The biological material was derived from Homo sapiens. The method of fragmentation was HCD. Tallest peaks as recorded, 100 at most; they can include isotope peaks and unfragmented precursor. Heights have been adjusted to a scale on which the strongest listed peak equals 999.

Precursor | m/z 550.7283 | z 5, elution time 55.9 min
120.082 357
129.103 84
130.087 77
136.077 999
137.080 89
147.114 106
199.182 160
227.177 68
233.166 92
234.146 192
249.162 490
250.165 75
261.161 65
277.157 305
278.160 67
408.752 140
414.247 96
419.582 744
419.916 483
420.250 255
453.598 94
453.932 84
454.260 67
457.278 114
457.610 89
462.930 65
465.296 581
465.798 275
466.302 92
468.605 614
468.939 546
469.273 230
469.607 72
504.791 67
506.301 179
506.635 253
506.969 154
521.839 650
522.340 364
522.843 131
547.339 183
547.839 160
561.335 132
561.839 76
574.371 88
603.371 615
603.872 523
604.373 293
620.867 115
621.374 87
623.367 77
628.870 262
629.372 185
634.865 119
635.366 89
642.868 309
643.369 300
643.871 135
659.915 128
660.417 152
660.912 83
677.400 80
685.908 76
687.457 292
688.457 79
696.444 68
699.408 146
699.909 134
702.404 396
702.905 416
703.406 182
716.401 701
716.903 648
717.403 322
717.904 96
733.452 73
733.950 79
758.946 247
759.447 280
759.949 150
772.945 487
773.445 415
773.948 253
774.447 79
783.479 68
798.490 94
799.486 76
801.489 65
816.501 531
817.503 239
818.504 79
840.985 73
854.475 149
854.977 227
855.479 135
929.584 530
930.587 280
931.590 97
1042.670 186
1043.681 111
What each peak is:
| m/z | ion |
|---|---|
| 147.114 | y(1)+ |
| 234.146 | y(2)+ |
| 574.371 | y(5)+ |
| 687.457 | y(6)+ |
| 816.501 | y(7)+ |
| 408.752 | y(7)++ |
| 929.584 | y(8)+ |
| 465.296 | y(8)++ |
| 1042.670 | y(9)+ |
| 521.839 | y(9)++ |
| 603.371 | y(10)++ |
| 659.915 | y(11)++ |
| 733.452 | y(12)++ |
| 504.791 | b(9)++ |
| 561.335 | b(10)++ |
| 642.868 | b(11)++ |
| 716.401 | b(12)++ |
| 772.945 | b(13)++ |
| 854.475 | b(14)++ |
| 129.103 | y(1)-H2O+ |
| 130.087 | y(1)-NH3+ |
| 798.490 | y(7)-H2O+ |
| 199.182 | int(LI-CO) |
| 227.177 | int(LI) |
| 233.166 | int(FL-CO) |
| 249.162 | int(LY-CO) |
| 261.161 | int(FL) |
| 277.157 | int(LY) |
| 120.082 | immonium F |
| 136.077 | immonium Y |
| 137.080 | immonium Y 13C |
| 250.165 | int(LY-CO) 13C |
| 278.160 | int(LY) 13C |
| 465.798 | y(8)++ 13C |
| 466.302 | y(8)++ 13C2 |
| 522.340 | y(9)++ 13C |
| 522.843 | y(9)++ 13C2 |
| 561.839 | b(10)++ 13C |
| 603.872 | y(10)++ 13C |
| 604.373 | y(10)++ 13C2 |
| 643.369 | b(11)++ 13C |
| 643.871 | b(11)++ 13C2 |
| 660.417 | y(11)++ 13C |
| 688.457 | y(6)+ 13C |
| 716.903 | b(12)++ 13C |
| 717.403 | b(12)++ 13C2 |
| 717.904 | b(12)++ 13C3 |
| 733.950 | y(12)++ 13C |
| 773.445 | b(13)++ 13C |
| 773.948 | b(13)++ 13C2 |
| 774.447 | b(13)++ 13C3 |
| 799.486 | y(7)-H2O+ 13C |
| 817.503 | y(7)+ 13C |
| 818.504 | y(7)+ 13C2 |
| 854.977 | b(14)++ 13C |
| 855.479 | b(14)++ 13C2 |
| 930.587 | y(8)+ 13C |
| 931.590 | y(8)+ 13C2 |
| 1043.681 | y(9)+ 13C |
First choice: GEGPRRLKNLYFLYLIELRALSK
Confidence: near certain
Alternative assignments: nothing close
PTMs: none
Monoisotopic mass: 2748.5803 Da
Precursor error: +9.0 ppm
Bonds covered: 12 of 22
Neutral mass: 2748.605 Da
Order not shown by the fragments: G1-N9, R19-L21